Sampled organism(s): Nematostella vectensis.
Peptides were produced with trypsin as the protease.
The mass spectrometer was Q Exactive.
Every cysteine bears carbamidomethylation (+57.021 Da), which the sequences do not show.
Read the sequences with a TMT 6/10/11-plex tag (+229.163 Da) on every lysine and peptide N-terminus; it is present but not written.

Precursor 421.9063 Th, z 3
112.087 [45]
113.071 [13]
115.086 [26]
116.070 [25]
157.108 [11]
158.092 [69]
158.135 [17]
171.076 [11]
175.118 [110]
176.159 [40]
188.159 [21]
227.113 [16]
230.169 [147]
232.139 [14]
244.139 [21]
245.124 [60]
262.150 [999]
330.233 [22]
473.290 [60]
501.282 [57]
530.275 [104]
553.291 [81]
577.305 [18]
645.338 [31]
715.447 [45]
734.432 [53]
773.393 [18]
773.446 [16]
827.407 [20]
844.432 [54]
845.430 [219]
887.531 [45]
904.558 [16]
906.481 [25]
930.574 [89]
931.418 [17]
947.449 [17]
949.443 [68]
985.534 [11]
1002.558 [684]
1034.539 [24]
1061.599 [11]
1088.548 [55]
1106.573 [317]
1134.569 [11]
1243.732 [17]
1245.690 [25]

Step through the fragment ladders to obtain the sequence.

The precursor ion (m/z 421.9063, charge 3+) has a neutral mass of 1262.697 Da.

y ladder as read from the C-terminus, with water plus a proton (19.018) as the base:
y1 175.118: +156.100 = R
y2 262.150: +87.032 = S
y4 734.432: +472.282 = maybe D + K(+229.16); order not shown
y6 906.481: +172.049 = maybe D + G; order not shown
From the end of the y ladder to the whole peptide (MH+): 357.22 = Q with the terminal +229.16

b ions read from the N-terminal end; the starting point is a proton (1.007):
b ion 530.275: +529.268 = maybe H + Y, or N + W, after taking off the terminal +229.16; order not shown
b ion 887.531: +357.256 = K(+229.16)
b ion 1002.558: +115.027 = D
Last b ion to MH+ minus water: 243.14 = maybe R + S; order not shown

Together the steps give Q[172.049]KDSR, with each open stretch written as its mass.

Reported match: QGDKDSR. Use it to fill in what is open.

172.049 Da is GD, whose residues add up to 172.048.
Peptide mass: 1262.698 Da (calculated).

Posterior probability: 0.99
Fragment annotation: imm R-17 (112.087), y1-18 (157.108), y1-17 (158.092), y1 (175.118), whole tag (230.169), y2-18 (244.139), y2-17 (245.124), y2 (262.150), a1 (330.233), int DK (473.290), b3 (530.275), int GDKD (645.338), y4 (734.432), b4 (887.531), y6 (906.481), b5-17 (985.534), b5 (1002.558)